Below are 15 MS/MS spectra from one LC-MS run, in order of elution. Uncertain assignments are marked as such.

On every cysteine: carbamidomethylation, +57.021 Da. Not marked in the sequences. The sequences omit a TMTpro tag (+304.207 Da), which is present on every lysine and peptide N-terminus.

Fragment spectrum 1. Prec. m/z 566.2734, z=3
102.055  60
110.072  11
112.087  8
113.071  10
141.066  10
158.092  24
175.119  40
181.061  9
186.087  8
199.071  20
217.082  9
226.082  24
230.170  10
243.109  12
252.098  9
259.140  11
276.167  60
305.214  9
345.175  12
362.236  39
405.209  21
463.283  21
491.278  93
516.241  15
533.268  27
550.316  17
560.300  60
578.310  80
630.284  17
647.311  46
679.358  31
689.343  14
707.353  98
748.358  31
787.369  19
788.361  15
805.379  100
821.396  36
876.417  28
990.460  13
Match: GESENAGTNQETR, probability 99%
Bond coverage: 12 of 12
Fragment ions: 102.055 is imm E, 112.087 is imm R-NH3, 158.092 is y1-NH3+, 175.119 is y1+, 186.087 is internal NA, 199.071 is internal ES-H2O, 217.082 is internal ES, 243.109 is internal NQ, 259.140 is y2-NH3+, 276.167 is y2+, 305.214 is tag ion, 362.236 is b1+, 405.209 is y3+, 463.283 is a2+, 491.278 is b2+, 516.241 is y4-NH3+, 533.268 is y4+, 550.316 is a3+, 560.300 is b3-H2O+, 578.310 is b3+, 630.284 is y5-NH3+, 647.311 is y5+, 679.358 is a4+, 689.343 is b4-H2O+, 707.353 is b4+, 748.358 is y6+, 787.369 is y7-H2O+, 788.361 is y7-NH3+, 805.379 is y7+, 821.396 is b5+, 876.417 is y8+, 990.460 is y9+

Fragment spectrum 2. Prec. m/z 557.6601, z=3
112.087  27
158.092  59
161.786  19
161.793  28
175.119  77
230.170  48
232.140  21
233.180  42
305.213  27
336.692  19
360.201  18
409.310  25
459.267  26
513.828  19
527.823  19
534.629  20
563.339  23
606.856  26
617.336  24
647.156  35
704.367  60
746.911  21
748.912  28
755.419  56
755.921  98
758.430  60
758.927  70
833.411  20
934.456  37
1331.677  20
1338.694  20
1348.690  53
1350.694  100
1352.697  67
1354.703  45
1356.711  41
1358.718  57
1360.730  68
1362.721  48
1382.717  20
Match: KTESASVQGR, probability 99%
Bond coverage: 9 of 9
Fragment ions: 112.087 is imm R-NH3, 158.092 is y1-NH3+, 175.119 is y1+, 232.140 is y2+, 305.213 is tag ion, 360.201 is y3+, 459.267 is y4+, 527.823 is b4++, 563.339 is b5++, 606.856 is b6++, 617.336 is y6+, 704.367 is y7+, 833.411 is y8+, 934.456 is y9+

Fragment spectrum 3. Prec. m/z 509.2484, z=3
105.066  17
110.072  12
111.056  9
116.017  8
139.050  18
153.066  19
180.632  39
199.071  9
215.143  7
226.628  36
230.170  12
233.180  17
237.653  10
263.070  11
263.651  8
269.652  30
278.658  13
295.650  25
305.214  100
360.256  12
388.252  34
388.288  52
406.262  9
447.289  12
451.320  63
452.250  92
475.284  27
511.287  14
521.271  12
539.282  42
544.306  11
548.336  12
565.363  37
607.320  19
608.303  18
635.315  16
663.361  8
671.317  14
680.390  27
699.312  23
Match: M[Oxidation]SCM[Oxidation]DNK, probability 99%
Bond coverage: 6 of 6
Fragment ions: 305.214 is tag ion, 451.320 is y1+, 452.250 is b1+, 475.284 is b2-CH4SO+, 511.287 is a2+, 521.271 is b2-H2O+, 539.282 is b2+, 548.336 is y2-NH3+, 565.363 is y2+, 635.315 is b3-CH4SO+, 663.361 is y3-NH3+, 671.317 is a3+, 680.390 is y3+, 699.312 is b3+

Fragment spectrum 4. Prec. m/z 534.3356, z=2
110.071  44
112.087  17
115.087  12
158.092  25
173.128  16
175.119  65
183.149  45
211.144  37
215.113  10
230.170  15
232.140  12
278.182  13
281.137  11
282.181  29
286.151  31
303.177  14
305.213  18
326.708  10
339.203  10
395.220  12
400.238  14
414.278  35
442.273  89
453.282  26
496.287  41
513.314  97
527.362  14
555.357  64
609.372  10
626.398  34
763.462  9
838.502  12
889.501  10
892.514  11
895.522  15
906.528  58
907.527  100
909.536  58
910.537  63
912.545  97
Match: HIPIAGR, probability 95%
Bond coverage: 5 of 6
Fragment ions: 110.071 is imm H, 112.087 is imm R-NH3, 158.092 is y1-NH3+, 175.119 is y1+, 183.149 is internal IP-CO, 211.144 is internal IP, 215.113 is y2-NH3+, 232.140 is y2+, 282.181 is internal PIA, 286.151 is y3-NH3+, 303.177 is y3+, 305.213 is tag ion, 339.203 is internal PIAG, 414.278 is a1+, 442.273 is b1+, 496.287 is y5-NH3+, 513.314 is y5+, 527.362 is a2+, 555.357 is b2+, 609.372 is y6-NH3+, 626.398 is y6+

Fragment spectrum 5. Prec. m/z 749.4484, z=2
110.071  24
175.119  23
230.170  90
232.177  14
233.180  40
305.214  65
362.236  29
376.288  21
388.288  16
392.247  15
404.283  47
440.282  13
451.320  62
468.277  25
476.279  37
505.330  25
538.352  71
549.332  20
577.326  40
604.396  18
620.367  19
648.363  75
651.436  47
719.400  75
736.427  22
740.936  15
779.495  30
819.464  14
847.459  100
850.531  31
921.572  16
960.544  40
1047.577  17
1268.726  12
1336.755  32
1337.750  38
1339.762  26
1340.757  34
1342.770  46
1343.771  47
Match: GNTAAQLSK, probability 99%
Bond coverage: 8 of 8
Fragment ions: 305.214 is tag ion, 362.236 is b1+, 451.320 is y1+, 476.279 is b2+, 538.352 is y2+, 549.332 is a3+, 577.326 is b3+, 620.367 is a4+, 648.363 is b4+, 651.436 is y3+, 719.400 is b5+, 740.936 is precursor-NH3++, 779.495 is y4+, 819.464 is a6+, 847.459 is b6+, 850.531 is y5+, 921.572 is y6+, 960.544 is b7+, 1047.577 is b8+

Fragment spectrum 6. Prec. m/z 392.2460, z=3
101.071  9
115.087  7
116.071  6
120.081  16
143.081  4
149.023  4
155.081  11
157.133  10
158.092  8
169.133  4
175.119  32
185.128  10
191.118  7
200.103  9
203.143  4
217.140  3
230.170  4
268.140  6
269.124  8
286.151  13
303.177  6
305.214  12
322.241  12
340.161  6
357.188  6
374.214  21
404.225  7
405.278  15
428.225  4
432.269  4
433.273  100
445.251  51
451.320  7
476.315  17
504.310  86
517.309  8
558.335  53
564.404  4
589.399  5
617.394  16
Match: QAILAAQR, probability 99%
Bond coverage: 7 of 7
Fragment ions: 101.071 is imm Q, 115.087 is internal AA-CO, 143.081 is internal AA, 157.133 is internal AI-CO, 158.092 is y1-NH3+, 175.119 is y1+, 185.128 is internal AI, 200.103 is internal AQ, 286.151 is y2-NH3+, 303.177 is y2+, 305.214 is tag ion, 357.188 is y3-NH3+, 374.214 is y3+, 405.278 is a1+, 428.225 is y4-NH3+, 433.273 is b1+, 445.251 is y4+, 476.315 is a2+, 504.310 is b2+, 558.335 is y5+, 589.399 is a3+, 617.394 is b3+

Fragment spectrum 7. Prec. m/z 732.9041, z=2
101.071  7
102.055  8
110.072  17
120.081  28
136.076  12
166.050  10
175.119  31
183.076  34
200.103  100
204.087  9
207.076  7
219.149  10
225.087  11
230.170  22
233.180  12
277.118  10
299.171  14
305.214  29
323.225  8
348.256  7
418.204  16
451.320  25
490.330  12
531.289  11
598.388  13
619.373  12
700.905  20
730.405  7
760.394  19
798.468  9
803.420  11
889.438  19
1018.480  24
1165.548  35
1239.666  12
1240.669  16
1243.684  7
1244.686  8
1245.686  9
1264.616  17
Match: M[Oxidation]NTAEFK, probability 45%; alternatively NM[Oxidation]TAEFK, probability 20%
Different peptides fit this precursor.
Fragment ions, taking the likeliest candidate: 102.055 is imm E, 120.081 is imm F, 305.214 is tag ion, 451.320 is y1+, 598.388 is y2+, 700.905 is precursor-CH4SO++, 798.468 is y4+, 803.420 is b5-CH4SO+

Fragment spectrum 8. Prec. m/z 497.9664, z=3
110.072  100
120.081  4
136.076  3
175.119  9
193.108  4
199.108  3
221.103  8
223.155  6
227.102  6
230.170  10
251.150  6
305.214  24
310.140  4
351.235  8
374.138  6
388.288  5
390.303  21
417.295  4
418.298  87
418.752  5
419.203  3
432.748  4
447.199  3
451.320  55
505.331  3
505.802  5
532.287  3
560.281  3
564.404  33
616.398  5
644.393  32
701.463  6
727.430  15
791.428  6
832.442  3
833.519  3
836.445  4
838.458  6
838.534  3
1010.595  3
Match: IPEM[Oxidation]HLK, probability 99%
Bond coverage: 5 of 6
Fragment ions: 110.072 is imm H, 199.108 is internal PE-CO, 223.155 is internal HL-CO, 227.102 is internal PE, 251.150 is internal HL, 305.214 is tag ion, 351.235 is y3++, 374.138 is internal PEM[Oxidation], 390.303 is a1+, 418.298 is b1+, 451.320 is y1+, 564.404 is y2+, 616.398 is a3+, 644.393 is b3+, 701.463 is y3+, 727.430 is b4-CH4SO+, 791.428 is b4+, 1010.595 is y6-CH4SO+

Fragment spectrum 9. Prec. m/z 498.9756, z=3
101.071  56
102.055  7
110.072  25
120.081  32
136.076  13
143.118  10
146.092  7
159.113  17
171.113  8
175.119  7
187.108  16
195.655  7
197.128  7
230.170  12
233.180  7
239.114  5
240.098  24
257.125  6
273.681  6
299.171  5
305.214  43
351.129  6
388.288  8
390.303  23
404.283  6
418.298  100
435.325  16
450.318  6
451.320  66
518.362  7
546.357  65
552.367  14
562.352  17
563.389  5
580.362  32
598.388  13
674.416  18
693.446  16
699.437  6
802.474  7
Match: LQQQLEK, probability 50%; alternatively IQQQLEK, probability 50%
Mass alone cannot separate the I and L versions.
Fragment ions, taking the likeliest candidate: 101.071 is imm Q, 102.055 is imm E, 257.125 is internal QQ, 305.214 is tag ion, 390.303 is a1+, 418.298 is b1+, 451.320 is y1+, 518.362 is a2+, 546.357 is b2+, 562.352 is y2-H2O+, 580.362 is y2+, 674.416 is b3+, 693.446 is y3+, 802.474 is b4+

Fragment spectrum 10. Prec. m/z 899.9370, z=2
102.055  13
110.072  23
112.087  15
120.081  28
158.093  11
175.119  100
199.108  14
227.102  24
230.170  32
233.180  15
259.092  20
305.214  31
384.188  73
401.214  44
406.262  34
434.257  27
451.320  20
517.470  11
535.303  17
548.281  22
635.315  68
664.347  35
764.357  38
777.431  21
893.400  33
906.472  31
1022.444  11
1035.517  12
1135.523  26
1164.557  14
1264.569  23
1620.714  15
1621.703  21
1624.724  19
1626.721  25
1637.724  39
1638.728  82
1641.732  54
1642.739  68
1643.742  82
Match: TEELEEESFPER, probability 99%
Bond coverage: 10 of 11
Fragment ions: 102.055 is imm E, 112.087 is imm R-NH3, 120.081 is imm F, 158.093 is y1-NH3+, 175.119 is y1+, 199.108 is internal PE-CO, 227.102 is internal PE, 259.092 is internal EE, 305.214 is tag ion, 384.188 is y3-NH3+, 401.214 is y3+, 406.262 is b1+, 535.303 is b2+, 548.281 is y4+, 635.315 is y5+, 664.347 is b3+, 764.357 is y6+, 777.431 is b4+, 893.400 is y7+, 906.472 is b5+, 1022.444 is y8+, 1035.517 is b6+, 1135.523 is y9+, 1164.557 is b7+, 1264.569 is y10+

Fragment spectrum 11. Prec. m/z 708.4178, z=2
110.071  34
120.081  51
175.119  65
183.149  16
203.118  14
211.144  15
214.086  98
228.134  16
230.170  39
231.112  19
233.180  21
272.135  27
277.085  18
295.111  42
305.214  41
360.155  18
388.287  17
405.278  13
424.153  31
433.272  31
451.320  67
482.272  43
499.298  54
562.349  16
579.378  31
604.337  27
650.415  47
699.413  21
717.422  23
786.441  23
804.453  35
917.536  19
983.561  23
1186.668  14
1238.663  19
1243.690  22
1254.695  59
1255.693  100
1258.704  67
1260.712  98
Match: QGNLSLPLNR, probability 99%
Bond coverage: 6 of 9
Fragment ions: 175.119 is y1+, 272.135 is y2-NH3+, 305.214 is tag ion, 405.278 is a1+, 433.272 is b1+, 482.272 is y4-NH3+, 499.298 is y4+, 604.337 is b3+, 699.413 is y6+, 717.422 is b4+, 786.441 is b5-H2O+, 804.453 is b5+, 917.536 is b6+, 983.561 is y9+

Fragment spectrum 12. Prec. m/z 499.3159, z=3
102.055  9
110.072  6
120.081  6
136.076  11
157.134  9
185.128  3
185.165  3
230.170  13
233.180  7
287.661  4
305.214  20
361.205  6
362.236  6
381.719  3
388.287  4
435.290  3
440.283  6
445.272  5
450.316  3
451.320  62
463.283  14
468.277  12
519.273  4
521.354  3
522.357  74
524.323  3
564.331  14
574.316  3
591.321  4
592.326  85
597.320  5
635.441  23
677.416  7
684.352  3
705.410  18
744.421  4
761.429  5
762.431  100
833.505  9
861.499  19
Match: GTEIGVLAK, probability 99%
Bond coverage: 8 of 8
Fragment ions: 102.055 is imm E, 157.134 is internal LA-CO, 185.128 is internal LA, 305.214 is tag ion, 362.236 is b1+, 435.290 is a2+, 445.272 is b2-H2O+, 451.320 is y1+, 463.283 is b2+, 522.357 is y2+, 564.331 is a3+, 574.316 is b3-H2O+, 592.326 is b3+, 635.441 is y3+, 677.416 is a4+, 705.410 is b4+, 744.421 is b5-H2O+, 762.431 is b5+, 833.505 is a6+, 861.499 is b6+

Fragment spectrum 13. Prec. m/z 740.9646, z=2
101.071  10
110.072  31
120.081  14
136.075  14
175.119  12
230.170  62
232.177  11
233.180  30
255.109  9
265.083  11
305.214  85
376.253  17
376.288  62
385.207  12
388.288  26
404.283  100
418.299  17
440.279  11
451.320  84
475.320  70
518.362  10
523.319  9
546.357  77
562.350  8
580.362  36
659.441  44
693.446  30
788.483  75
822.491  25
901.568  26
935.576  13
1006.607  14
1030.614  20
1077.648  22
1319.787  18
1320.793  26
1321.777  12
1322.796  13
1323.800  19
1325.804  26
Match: VAALEIEK, probability 99%
Bond coverage: 7 of 7
Fragment ions: 305.214 is tag ion, 376.288 is a1+, 385.207 is internal AALE, 404.283 is b1+, 451.320 is y1+, 475.320 is b2+, 518.362 is a3+, 546.357 is b3+, 562.350 is y2-H2O+, 580.362 is y2+, 659.441 is b4+, 693.446 is y3+, 788.483 is b5+, 822.491 is y4+, 901.568 is b6+, 935.576 is y5+, 1006.607 is y6+, 1030.614 is b7+, 1077.648 is y7+

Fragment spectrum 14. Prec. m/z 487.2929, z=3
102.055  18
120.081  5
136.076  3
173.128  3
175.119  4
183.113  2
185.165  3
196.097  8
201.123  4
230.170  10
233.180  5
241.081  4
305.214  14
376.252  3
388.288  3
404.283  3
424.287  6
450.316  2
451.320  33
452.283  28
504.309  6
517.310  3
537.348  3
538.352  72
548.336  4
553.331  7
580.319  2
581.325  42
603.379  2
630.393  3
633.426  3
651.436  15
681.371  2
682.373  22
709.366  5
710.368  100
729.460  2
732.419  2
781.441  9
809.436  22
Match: FEEVLSK, probability 75%; alternatively FEEVISK, probability 25%
Mass alone cannot separate the I and L versions.
Fragment ions, taking the likeliest candidate: 102.055 is imm E, 120.081 is imm F, 173.128 is internal LS-CO, 183.113 is internal LS-H2O, 201.123 is internal LS, 305.214 is tag ion, 424.287 is a1+, 451.320 is y1+, 452.283 is b1+, 538.352 is y2+, 553.331 is a2+, 581.325 is b2+, 633.426 is y3-H2O+, 651.436 is y3+, 682.373 is a3+, 710.368 is b3+, 781.441 is a4+, 809.436 is b4+

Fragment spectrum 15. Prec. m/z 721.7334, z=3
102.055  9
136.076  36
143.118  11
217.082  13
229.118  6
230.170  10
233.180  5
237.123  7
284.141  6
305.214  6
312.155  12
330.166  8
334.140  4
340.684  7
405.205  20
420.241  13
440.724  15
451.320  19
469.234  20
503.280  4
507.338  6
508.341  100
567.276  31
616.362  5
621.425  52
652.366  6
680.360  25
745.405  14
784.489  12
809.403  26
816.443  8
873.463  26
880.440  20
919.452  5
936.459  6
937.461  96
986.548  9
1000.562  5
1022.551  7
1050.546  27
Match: DM[Oxidation]LEAGILDTYLGK, probability 99%
Bond coverage: 12 of 13
Fragment ions: 102.055 is imm E, 136.076 is imm Y, 217.082 is internal DT, 229.118 is internal LD, 305.214 is tag ion, 312.155 is internal LDT-H2O, 330.166 is internal LDT, 420.241 is b1+, 451.320 is y1+, 503.280 is b2-CH4SO+, 508.341 is y2+, 567.276 is b2+, 616.362 is b3-CH4SO+, 621.425 is y3+, 652.366 is a3+, 680.360 is b3+, 745.405 is b4-CH4SO+, 784.489 is y4+, 809.403 is b4+, 816.443 is b5-CH4SO+, 873.463 is b6-CH4SO+, 880.440 is b5+, 919.452 is b6-H2O+, 937.461 is b6+, 986.548 is b7-CH4SO+, 1000.562 is y6+, 1022.551 is a7+, 1050.546 is b7+

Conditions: This sample is of Homo sapiens origin. Recorded for this sample: strain: PC3; fraction: 12. The sample was digested using trypsin. Note that the data were acquired on Q Exactive with HCD fragmentation.